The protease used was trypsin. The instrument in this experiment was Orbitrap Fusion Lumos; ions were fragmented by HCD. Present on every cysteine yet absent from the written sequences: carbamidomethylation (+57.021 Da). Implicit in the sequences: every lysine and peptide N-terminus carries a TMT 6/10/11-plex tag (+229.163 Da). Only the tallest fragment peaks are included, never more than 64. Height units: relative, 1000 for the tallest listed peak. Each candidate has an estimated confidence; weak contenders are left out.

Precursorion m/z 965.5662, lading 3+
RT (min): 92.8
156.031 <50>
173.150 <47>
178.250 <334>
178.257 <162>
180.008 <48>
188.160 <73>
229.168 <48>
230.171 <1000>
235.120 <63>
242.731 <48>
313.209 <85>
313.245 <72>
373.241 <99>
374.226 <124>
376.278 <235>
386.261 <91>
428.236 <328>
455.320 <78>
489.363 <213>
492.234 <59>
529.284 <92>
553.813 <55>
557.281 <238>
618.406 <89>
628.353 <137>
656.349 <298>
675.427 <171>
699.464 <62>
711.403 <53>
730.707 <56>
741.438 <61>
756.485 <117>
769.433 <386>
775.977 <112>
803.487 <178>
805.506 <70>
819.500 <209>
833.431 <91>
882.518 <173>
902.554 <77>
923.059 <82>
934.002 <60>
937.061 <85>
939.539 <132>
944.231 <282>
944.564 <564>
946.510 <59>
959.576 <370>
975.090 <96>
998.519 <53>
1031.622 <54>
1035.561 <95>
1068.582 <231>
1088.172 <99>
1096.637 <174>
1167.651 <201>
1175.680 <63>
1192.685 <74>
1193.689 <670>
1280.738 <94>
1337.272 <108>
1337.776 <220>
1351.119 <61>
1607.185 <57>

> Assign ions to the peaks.
376.278 y(1), 489.363 y(2), 618.406 y(3), 675.427 y(4), 803.487 y(5), 902.554 y(6), 959.576 y(7), 1096.637 y(8), 1193.689 y(9), 775.977 y(10)(2+), 975.090 y(14)(2+), 1031.622 y(15)(2+), 1088.172 y(16)(2+), 492.234 b(2), 833.431 b(5), 946.510 b(6), 1175.680 y(9)-18, 428.236 b(2)-64, 557.281 b(3)-64, 656.349 b(4)-64, 769.433 b(5)-64, 882.518 b(6)-64, 939.539 b(7)-64, 1068.582 b(8)-64, 1167.651 b(9)-64, 1280.738 b(10)-64, 944.231 prec-64(3+), 699.464 internal-EVIK, 230.171 cleaved tag, 944.564 prec-64(3+)+i

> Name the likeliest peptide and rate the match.
M(ox)DEVLIGEVIKPHGVQGEIK
Probability: 99%

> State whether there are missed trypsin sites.
Zero missed sites.

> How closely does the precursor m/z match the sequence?
Taking 965.5591 as the calculated m/z, the error equals +7.3 ppm.

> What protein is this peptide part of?
Ribosome maturation factor RimM (rimM, Q24UA8), residues 1 to 20.